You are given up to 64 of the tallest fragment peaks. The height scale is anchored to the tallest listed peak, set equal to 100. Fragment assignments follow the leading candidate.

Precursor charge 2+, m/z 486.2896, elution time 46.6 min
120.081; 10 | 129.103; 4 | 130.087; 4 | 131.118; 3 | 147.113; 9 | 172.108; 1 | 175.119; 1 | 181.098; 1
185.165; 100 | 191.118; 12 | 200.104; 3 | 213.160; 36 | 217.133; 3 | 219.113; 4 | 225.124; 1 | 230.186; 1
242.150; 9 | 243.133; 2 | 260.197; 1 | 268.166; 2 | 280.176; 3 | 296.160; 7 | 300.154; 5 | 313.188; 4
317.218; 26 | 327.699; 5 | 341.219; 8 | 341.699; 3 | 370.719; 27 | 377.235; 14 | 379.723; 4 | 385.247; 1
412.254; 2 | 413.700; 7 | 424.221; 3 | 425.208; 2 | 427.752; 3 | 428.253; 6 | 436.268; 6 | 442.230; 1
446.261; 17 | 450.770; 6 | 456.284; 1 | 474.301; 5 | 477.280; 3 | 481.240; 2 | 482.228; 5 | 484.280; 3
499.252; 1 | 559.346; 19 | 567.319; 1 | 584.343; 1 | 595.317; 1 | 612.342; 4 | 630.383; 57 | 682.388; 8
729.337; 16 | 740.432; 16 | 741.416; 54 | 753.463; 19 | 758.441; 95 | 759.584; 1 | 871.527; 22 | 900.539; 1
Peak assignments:
129.103 → y1-H2O
130.087 → y1-NH3
147.113 → y1
172.108 → QA-CO internal
185.165 → a2
200.104 → QA internal
213.160 → b2
225.124 → LE-H2O internal
242.150 → LQ internal
243.133 → LE internal
260.197 → y2
280.176 → y5++
300.154 → LEG internal
313.188 → LQA internal
317.218 → y3
341.219 → b3
370.719 → y7-H2O++
379.723 → y7++
412.254 → b4
427.752 → y8-NH3++
428.253 → y4-H2O
436.268 → y8++
442.230 → QALE internal
446.261 → y4
559.346 → y5
630.383 → y6
740.432 → y7-H2O
741.416 → y7-NH3
758.441 → y7
871.527 → y8
Sequence: VLQALEGLK isolated at M+1
Estimated probability: 90%
Chemical formula: C44H79N11O13; Intensity explained: 78%; Bond coverage: 8 of 8; Species: Homo sapiens; Observed mass: 970.565 Da (M+1 peak); Residues whose order the peaks leave open: none

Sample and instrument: Species sampled: Homo sapiens. The proteins had been digested by trypsin. Fragmentation was carried out by HCD.